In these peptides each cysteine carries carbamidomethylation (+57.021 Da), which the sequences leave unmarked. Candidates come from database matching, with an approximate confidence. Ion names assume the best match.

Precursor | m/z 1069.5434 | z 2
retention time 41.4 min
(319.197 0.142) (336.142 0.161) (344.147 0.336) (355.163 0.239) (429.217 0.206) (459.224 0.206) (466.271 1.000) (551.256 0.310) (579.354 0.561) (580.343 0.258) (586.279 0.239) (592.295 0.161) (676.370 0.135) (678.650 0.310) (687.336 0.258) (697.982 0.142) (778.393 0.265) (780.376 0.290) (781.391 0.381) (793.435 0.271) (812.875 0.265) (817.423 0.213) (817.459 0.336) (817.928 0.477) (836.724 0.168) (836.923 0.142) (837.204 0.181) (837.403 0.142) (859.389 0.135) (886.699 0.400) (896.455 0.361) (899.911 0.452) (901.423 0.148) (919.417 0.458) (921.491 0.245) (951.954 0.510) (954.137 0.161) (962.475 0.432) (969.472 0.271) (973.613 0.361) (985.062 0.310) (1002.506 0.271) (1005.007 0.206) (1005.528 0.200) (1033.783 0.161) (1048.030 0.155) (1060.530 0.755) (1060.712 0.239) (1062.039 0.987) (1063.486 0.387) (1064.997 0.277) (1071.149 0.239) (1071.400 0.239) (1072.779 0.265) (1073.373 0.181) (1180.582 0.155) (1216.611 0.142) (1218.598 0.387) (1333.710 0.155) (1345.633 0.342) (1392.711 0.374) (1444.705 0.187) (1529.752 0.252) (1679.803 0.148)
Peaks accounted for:
y_3 +TAK 319.197
y_4 +F 466.271
y_5 +L 579.354
y_7 +VD 793.435
y_12 1333.710
y_15(2+) +SRG 817.423
y_18(2+) +IFD 1005.007
b_8 919.417
b_11 +PTV 1216.611
b_12 +E 1345.633
b_13 +V 1444.705
b_14(2+) +D 780.376
b_15(2+) +L 836.923
y_6-H2O 676.370
b_8-H2O 901.423
b_17-H2O(2+) 951.954
precursor-H2O(2+) 1060.530
internal-EVD 344.147
Plausible peptides:
1. EIFDSRGNPTVEVDLFTAK (confidence 99%)
Mods: none | Chemical formula: C95H148N24O32 | Calculated monoisotopic mass: 2137.0691 Da | Precursor error: +1.4 ppm | Share of listed intensity explained: 32% | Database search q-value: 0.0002 | Order not shown by the fragments: I2-D4, S5-G7, P9-V11, T17-K19

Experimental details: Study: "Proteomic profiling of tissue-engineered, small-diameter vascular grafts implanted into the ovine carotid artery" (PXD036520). The sample material stems from Ovis aries. Proteomic profiling of biodegradable small-diameter tissue-engineered vascular grafts explanted from the sheep carotid artery after long-term implantation, to find molecular signatures of graft remodelling or failure. Grafts are compared with intact contralateral carotid arteries from the same animals. The sample was digested using trypsin. MS/MS acquired on timsTOF Pro.